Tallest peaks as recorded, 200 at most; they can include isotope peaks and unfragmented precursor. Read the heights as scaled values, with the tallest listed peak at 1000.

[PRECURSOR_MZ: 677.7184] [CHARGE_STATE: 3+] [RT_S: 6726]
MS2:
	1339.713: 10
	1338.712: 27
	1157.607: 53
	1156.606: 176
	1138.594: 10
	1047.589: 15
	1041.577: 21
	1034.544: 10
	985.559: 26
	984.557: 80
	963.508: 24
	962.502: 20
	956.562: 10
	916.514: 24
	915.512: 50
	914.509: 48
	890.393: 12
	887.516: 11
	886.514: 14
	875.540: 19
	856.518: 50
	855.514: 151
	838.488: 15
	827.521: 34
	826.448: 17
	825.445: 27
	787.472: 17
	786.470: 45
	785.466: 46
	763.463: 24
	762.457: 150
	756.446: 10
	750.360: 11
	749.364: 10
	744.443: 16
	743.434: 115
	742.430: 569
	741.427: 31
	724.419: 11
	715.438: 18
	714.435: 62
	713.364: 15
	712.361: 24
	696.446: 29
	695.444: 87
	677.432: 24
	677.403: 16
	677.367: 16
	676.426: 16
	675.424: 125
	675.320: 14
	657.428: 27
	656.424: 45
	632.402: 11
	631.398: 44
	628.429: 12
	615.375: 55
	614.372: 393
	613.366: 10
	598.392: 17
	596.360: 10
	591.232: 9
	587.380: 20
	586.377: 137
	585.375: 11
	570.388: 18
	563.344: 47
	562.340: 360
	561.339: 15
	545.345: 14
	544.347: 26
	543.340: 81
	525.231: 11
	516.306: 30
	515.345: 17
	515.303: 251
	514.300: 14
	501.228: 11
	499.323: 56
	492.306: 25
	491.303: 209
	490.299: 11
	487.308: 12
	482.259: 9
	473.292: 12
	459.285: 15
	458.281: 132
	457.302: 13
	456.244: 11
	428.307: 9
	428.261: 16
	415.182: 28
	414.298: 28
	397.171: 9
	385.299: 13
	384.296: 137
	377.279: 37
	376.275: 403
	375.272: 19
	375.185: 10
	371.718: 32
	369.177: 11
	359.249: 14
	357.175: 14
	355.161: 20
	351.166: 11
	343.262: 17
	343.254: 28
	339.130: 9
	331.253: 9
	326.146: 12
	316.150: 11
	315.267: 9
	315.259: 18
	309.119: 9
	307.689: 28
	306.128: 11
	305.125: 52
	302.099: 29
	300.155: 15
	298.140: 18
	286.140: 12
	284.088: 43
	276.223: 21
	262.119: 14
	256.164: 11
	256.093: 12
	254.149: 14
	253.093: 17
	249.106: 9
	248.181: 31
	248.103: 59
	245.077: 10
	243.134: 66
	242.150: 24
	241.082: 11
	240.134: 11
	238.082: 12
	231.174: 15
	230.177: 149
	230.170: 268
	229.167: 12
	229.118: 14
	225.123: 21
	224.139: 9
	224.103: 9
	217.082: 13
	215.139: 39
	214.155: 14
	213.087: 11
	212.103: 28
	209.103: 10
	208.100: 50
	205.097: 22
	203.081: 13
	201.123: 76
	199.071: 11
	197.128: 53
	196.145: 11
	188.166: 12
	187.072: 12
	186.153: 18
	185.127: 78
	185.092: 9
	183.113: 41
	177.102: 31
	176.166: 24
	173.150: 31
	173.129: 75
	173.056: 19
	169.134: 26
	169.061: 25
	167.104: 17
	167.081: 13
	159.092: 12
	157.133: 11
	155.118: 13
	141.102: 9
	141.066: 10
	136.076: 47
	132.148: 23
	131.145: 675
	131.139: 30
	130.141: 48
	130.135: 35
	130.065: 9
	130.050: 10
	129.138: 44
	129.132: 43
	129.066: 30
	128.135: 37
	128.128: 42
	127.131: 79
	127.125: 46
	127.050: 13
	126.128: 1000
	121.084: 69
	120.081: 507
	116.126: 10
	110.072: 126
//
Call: (tmt)-LDGVQLEGDLSLADK(tmt) - 99%
Share of listed intensity explained: 68% | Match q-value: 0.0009 | From protein: Protein AHNAK2 (AHNAK2, Q8IVF2) | Location: 4110-4124 | Species: Homo sapiens | Order not shown by the fragments: none
Identified fragments:
  126.128 reporter
  127.125 reporter
  127.131 reporter
  128.128 reporter
  128.135 reporter
  129.132 reporter
  129.138 reporter
  130.135 reporter
  130.141 reporter
  131.139 reporter
  131.145 reporter
  132.148 reporter+i
  157.133 internal-LA-CO
  169.061 internal-EG-H2O
  173.056 internal-DG
  173.129 internal-LS-CO
  183.113 internal-LS-H2O
  185.127 internal-LA
  187.072 internal-EG
  201.123 internal-LS
  214.155 internal-QL-CO
  215.139 internal-LE-CO
  225.123 internal-LE-H2O
  229.118 internal-DL
  230.170 cleaved tag
  231.174 cleaved tag+i
  242.150 internal-QL
  243.134 internal-LE
  284.088 internal-EGD-H2O
  286.140 internal-GDL
  298.140 internal-DLS-H2O
  300.155 internal-LEG
  302.099 internal-EGD
  315.259 a1
  316.150 internal-DLS
  343.254 b1
  359.249 y1-NH3
  376.275 y1
  377.279 y1+i
  415.182 internal-LEGD
  458.281 b2
  459.285 b2+i
  473.292 y2-H2O
  487.308 a3
  491.303 y2
  492.306 y2+i
  515.303 b3
  516.306 b3+i
  562.340 y3
  563.344 y3+i
  586.377 a4
  587.380 a4+i
  596.360 b4-H2O
  614.372 b4
  615.375 b4+i
  675.424 y4
  676.426 y4+i
  714.435 a5
  715.438 a5+i
  724.419 b5-H2O
  742.430 b5
  743.434 b5+i
  744.443 b5+2i
  762.457 y5
  763.463 y5+i
  827.521 a6
  838.488 b6-NH3
  855.514 b6
  856.518 b6+i
  875.540 y6
  956.562 a7
  984.557 b7
  985.559 b7+i
  1041.577 b8
  1047.589 y8
  1138.594 b9-H2O
  1156.606 b9
  1157.607 b9+i
  1338.712 b11-H2O
  1339.713 b11-H2O+i

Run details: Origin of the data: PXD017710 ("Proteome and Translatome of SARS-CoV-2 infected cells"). Source organism: Homo sapiens. Digested with trypsin. Setup: Q Exactive HF, HCD.